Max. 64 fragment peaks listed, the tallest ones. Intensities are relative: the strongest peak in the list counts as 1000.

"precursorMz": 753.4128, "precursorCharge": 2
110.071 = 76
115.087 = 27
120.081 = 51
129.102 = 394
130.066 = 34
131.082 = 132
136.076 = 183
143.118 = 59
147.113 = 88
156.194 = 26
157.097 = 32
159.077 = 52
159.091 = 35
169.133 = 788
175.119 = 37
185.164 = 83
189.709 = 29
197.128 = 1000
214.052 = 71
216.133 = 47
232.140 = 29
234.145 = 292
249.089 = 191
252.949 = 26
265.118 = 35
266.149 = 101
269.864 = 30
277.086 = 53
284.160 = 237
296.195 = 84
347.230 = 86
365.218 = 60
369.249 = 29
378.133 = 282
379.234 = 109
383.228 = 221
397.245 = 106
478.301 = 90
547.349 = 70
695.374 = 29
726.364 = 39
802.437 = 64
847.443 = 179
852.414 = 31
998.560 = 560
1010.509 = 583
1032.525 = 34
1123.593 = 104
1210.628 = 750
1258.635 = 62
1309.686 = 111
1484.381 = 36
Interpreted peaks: 147.113 = y1 +K; 234.145 = y2 +S; 347.230 = y3 +I; 547.349 = y5 +SL; 847.443 = y8 +AND; 1010.509 = y9 +Y; 1123.593 = y10 +I; 1210.628 = y11 +S; 1309.686 = y12 +V; 197.128 = b2 +VP; 296.195 = b3 +V; 383.228 = b4 +S; 129.102 = y1-H2O; 216.133 = y2-H2O; 695.374 = y13-NH3^2; 365.218 = b4-H2O; 478.301 = b5-H2O; 169.133 = a2; 266.149 = PVS-H2O internal; 284.160 = PVS internal; 397.245 = PVSI internal; 136.076 = imm Y
Matches:
1) VPVSIYANDSLISK: near certain
PTMs: none
Mass error: -1.8 ppm
Cleavages seen: 9 of 13
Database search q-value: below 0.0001

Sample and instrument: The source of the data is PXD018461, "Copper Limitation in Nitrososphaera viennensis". Origin (species): Nitrososphaera viennensis EN76. Sample details: strain: EN76; material: cells; treatment: copper limitation (TETA chelator); time: 13 days; extract: TRIzol protein extract. Cleaved with trypsin. Instrument | Q Exactive Plus. Fragment m/z values are singly charged equivalents where a charge could be assigned, and as recorded otherwise.